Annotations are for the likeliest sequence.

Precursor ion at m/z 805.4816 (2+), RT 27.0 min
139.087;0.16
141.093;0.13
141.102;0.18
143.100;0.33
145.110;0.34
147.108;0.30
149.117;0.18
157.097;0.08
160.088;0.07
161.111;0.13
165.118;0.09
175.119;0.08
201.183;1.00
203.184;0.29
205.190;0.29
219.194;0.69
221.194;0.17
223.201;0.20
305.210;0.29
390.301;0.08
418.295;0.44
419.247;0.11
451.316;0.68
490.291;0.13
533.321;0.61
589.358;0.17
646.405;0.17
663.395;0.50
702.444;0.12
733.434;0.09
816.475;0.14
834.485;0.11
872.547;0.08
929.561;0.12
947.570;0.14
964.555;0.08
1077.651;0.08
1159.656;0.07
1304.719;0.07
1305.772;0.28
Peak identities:
y1+: 451.316
b2+: 533.321
y3+: 663.395
b1+: 418.295
whole tag: 305.210
b3+: 646.405
b6+: 947.570
b5-H2O+: 816.475
b6-H2O+: 929.561
b5+: 834.485
b4+: 733.434
y6+: 964.555
a1+: 390.301
b8+: 1159.656
Interpretation: (+304.21)-LDLSTLPDK(+304.21) (confidence 0.99)
Modified residues: an iTRAQ 8-plex tag on the N-terminus and an iTRAQ 8-plex tag on K9; Elemental formula: C58[13C]14H124N16[15N]2O22; Calculated mass: 1608.9548 Da; Precursor mass error: -3.8 ppm; Species: Acanthochromis polyacanthus; Precursor neutral mass: 1608.949 Da; Order not fixed by the main ion series: P7-D8

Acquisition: The sample comes from Acanthochromis polyacanthus. Whole brain proteins from AllPrep flow-through, acetone precipitated, urea lysis, trypsin digestion, Sep-Pak desalting, iTRAQ 8-plex labelling of pooled samples, SCX fractionation into 15 fractions, nanoLC-MS/MS on Q Exactive HF, positive mode, top-10 HCD, three technical replicates. Recorded for this sample: material: whole brain; time: juvenile, 5 weeks old; extract: protein, tryptic peptides, SCX fractionated; mixed channels: control and elevated CO2 (short-term, long-term, inter-generational) for sensitive and tolerant parental phenotypes. Protease used: trypsin. The data come from Q Exactive HF.